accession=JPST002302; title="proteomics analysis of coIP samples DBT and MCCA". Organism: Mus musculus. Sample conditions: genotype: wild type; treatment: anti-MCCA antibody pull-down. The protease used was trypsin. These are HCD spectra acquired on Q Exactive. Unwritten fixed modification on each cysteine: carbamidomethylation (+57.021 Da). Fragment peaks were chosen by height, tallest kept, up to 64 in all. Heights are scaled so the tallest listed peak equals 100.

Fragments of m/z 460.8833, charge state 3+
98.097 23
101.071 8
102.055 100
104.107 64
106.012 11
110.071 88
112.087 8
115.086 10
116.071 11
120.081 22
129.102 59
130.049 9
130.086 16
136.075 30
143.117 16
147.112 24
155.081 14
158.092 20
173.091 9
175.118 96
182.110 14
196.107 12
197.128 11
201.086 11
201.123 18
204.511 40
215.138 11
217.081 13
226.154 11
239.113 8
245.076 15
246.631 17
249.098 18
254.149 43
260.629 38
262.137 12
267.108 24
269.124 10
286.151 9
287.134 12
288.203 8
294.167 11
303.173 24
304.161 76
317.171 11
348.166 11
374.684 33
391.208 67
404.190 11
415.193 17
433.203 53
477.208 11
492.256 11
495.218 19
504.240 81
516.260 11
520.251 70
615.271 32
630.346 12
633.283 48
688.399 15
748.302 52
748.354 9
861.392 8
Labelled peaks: 102.055 = immonium E, 175.118 = y1, 110.071 = immonium H, 504.240 = y4, 304.161 = y2, 520.251 = b4, 391.208 = b3, 433.203 = y3, 748.302 = y6, 633.283 = y5, 254.149 = b2, 260.629 = b4²⁺, 374.684 = b6²⁺, 615.271 = y5-H2O, 267.108 = internal HE, 98.097 = a1, 158.092 = y1-NH3, 495.218 = internal HELD, 249.098 = internal HE-H2O, 415.193 = y3-H2O, 245.076 = internal DE, 217.081 = internal DE-CO, 287.134 = y2-NH3, 196.107 = b3²⁺, 492.256 = a4, 317.171 = b5²⁺, 226.154 = a2, 201.086 = internal EA, 173.091 = internal EA-CO, 748.354 = b6, 286.151 = y2-H2O, 101.071 = immonium Q, 112.087 = immonium R-NH3, 861.392 = y7, 239.113 = internal HE-CO
Possible identities:
  (+26)-VQHELDEAEER: strong
Modifications: an acetaldehyde adduct on the N-terminus
Calculated mass: 1379.6317 Da
Precursor neutral mass: 1379.628 Da
Stretches of unproven order: V1-Q2